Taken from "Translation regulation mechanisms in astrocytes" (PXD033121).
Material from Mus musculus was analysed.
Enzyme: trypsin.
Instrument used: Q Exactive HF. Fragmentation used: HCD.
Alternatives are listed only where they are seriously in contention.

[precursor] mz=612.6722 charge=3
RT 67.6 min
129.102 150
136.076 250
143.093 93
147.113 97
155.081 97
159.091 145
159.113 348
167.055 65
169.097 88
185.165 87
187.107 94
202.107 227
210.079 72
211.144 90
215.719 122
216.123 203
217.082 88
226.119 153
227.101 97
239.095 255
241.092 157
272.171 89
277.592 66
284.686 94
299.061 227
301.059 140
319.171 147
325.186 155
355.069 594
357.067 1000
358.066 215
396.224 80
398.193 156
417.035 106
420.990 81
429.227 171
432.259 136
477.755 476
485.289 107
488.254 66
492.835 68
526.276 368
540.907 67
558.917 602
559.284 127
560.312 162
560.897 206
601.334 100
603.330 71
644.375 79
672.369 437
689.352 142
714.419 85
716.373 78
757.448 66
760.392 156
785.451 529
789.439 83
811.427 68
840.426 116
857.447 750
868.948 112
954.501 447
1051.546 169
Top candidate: unknown